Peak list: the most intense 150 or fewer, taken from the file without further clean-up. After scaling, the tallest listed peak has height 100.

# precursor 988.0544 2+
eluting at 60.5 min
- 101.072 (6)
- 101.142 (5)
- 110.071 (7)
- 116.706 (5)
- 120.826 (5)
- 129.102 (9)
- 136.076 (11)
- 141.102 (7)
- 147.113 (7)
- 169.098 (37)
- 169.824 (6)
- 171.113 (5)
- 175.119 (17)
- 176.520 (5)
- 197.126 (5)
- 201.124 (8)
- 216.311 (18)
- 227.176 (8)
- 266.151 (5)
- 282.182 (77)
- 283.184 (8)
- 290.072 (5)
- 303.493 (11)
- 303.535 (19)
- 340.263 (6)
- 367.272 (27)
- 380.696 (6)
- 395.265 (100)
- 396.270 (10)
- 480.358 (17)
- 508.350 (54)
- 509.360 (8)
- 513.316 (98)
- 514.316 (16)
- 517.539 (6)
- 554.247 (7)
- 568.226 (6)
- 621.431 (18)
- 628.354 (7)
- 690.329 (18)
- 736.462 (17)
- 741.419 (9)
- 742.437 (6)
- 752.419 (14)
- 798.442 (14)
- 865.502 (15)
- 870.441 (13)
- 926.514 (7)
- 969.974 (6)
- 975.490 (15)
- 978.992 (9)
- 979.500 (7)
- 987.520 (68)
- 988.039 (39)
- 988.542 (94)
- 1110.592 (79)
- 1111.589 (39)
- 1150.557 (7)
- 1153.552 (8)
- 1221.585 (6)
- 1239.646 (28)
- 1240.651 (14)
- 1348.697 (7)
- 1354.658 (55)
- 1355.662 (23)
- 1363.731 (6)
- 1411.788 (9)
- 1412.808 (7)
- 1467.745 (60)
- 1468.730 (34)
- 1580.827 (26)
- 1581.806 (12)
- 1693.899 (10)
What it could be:
1) PALLILDEPTNGLDPAGIR	99%
Mods: none | Formula: C88H147N23O28 | Monoisotopic mass: 1974.0786 Da | Mass error: +7.9 ppm
Identified fragments: 395.265 b(4), 513.316 y(5), 1110.592 y(11), 282.182 b(3), 1467.745 y(14), 1354.658 y(13), 508.350 b(5), 1111.589 y(11) isotope, 169.098 b(2), 1239.646 y(12), 367.272 a(4), 1580.827 y(15), 1355.662 y(13) isotope, 621.431 b(6), 736.462 b(7), 480.358 a(5), 175.119 y(1), 514.316 y(5) isotope, 865.502 b(8), 1240.651 y(12) isotope, 798.442 y(8), 396.270 b(4) isotope, 1693.899 y(16), 741.419 y(7), 227.176 int LL, 283.184 b(3) isotope, 141.102 a(2), 340.263 int LLI, 171.113 int GL

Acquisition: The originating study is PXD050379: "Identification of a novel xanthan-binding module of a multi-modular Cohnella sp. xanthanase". The specimen is from Cohnella sp. Recorded for this sample: strain: 56 VKM B-36720; genome: JAZDQE000000000; material: culture supernatant (secretome); extract: in-gel tryptic digest. The protein sample was treated with trypsin for digestion. Peptides were fragmented with HCD and the spectra were recorded on Q Exactive HF.